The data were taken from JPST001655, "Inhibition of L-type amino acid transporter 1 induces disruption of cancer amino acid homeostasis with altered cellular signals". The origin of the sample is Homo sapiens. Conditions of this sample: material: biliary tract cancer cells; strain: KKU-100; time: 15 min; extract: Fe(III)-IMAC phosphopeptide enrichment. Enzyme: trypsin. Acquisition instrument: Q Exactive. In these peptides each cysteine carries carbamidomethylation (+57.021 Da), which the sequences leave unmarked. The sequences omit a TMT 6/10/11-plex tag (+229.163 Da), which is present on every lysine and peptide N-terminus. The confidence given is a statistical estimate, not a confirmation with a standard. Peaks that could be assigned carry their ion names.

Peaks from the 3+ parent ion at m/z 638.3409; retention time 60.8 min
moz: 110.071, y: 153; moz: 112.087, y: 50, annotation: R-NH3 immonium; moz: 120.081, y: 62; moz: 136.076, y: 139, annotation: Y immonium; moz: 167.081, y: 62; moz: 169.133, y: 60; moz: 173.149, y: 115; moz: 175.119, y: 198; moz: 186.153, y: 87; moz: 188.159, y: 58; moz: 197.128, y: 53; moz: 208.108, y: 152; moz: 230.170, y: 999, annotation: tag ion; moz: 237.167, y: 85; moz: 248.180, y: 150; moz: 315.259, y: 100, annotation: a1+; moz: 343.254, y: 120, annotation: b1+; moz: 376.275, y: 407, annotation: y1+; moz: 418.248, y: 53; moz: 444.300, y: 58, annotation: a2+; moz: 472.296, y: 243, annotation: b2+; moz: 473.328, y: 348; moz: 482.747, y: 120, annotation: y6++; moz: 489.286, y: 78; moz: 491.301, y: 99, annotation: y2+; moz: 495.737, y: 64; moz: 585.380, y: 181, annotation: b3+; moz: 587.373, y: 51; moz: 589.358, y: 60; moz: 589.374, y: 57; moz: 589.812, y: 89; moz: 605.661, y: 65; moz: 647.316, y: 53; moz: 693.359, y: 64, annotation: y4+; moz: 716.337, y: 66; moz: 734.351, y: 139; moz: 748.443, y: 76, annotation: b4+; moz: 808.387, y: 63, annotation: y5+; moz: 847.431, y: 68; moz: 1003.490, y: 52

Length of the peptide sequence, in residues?
It contains 12 residues.

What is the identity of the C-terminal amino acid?
Lysine (K).

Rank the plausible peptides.
  LELYSNRDSDDK (confidence 0.99)

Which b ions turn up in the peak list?
b1, b2, b3 and b4.